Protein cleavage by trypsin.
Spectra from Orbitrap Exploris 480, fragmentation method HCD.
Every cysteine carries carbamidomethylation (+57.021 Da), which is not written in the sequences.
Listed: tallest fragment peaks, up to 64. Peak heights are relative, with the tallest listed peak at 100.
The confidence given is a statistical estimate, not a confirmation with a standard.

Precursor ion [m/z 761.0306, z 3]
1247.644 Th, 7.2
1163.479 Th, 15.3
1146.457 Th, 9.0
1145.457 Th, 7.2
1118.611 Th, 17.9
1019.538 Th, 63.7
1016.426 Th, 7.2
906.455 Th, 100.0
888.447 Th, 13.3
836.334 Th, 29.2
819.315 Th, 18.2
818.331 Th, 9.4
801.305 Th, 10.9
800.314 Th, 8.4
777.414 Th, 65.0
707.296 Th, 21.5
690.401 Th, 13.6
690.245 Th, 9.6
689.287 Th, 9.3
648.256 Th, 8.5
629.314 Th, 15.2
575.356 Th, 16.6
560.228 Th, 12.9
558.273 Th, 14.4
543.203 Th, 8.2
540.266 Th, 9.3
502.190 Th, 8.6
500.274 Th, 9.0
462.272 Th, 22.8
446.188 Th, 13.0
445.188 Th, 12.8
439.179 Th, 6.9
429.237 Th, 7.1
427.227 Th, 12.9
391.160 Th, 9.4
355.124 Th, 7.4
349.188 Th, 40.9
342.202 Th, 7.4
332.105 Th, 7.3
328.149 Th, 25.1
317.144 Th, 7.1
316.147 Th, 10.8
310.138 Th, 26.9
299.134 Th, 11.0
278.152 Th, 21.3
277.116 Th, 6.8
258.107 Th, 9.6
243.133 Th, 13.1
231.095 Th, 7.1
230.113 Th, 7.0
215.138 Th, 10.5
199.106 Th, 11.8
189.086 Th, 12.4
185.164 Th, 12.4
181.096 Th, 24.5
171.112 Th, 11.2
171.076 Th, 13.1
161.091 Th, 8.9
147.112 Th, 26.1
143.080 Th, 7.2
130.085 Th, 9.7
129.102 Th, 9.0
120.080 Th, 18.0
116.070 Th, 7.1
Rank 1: STQENFEPTEVIESDLLAMK (99%)
PTMs: none; Formula: C98H157N23O37S; Precursor mass error: -5.8 ppm; Intensity explained: 83%; Backbone bonds with an ion: 16 of 19; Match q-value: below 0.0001; Measured neutral mass: 2280.070 Da
Peak labels: immonium F at 120.080 | y1-18 at 129.102 | y1-17 at 130.085 | y1 at 147.112 | a2 at 161.091 | b2-18 at 171.076 | int PT-28 at 171.112 | int PT-18 at 181.096 | b2 at 189.086 | int PT at 199.106 | int IE-28 at 215.138 | int TQ at 230.113 | int TE at 231.095 | int IE at 243.133 | int QE at 258.107 | int FE at 277.116 | y2 at 278.152 | b3-18 at 299.134 | int EPT-18 at 310.138 | int SDL at 316.147 | b3 at 317.144 | int EPT at 328.149 | int ESD at 332.105 | int EVI at 342.202 | y3 at 349.188 | int ENF at 391.160 | int IESD at 445.188 | b4 at 446.188 | y4 at 462.272 | b5-17 at 543.203 | b5 at 560.228 | y5 at 575.356 | b6-18 at 689.287 | b6 at 707.296 | y7 at 777.414 | b7-18 at 818.331 | b7-17 at 819.315 | b7 at 836.334 | y8-18 at 888.447 | y8 at 906.455 | b9-18 at 1016.426 | y9 at 1019.538 | y10 at 1118.611 | b10-17 at 1146.457 | b10 at 1163.479 | y11 at 1247.644